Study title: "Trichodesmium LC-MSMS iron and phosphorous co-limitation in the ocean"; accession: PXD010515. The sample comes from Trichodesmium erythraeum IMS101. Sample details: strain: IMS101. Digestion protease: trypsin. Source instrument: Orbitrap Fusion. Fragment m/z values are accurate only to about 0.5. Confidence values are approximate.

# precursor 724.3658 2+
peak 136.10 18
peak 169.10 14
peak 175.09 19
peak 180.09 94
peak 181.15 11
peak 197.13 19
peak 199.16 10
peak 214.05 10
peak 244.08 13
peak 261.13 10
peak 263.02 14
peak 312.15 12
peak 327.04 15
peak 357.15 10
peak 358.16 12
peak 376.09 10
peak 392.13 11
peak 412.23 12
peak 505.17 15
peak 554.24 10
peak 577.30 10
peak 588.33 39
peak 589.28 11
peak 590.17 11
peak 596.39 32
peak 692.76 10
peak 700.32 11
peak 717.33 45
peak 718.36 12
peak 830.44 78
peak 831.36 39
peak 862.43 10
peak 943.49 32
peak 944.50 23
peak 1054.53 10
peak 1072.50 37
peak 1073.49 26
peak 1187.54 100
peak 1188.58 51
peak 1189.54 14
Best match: LM(ox)DELLENWIR (prob. 0.99)
Mods: oxidation on M2; Elemental formula: C64H102N16O20S; Calculated monoisotopic mass: 1446.7177 Da; Species: Trichodesmium erythraeum; Measured neutral mass: 1446.717 Da
Fragment assignments:
y9	1187.54
y6	830.44
y9 isotope	1188.58
y5	717.33
y4	588.33
y6 isotope	831.36
y8	1072.50
y7	943.49
y8 isotope	1073.49
y7 isotope	944.50
y1	175.09
b4	505.17
b2-NH3	244.08
y5 isotope	718.36
b3-H2O	358.16
y5-NH3	700.32
y4 isotope	589.28
b3	376.09
y8-H2O	1054.53
b2	261.13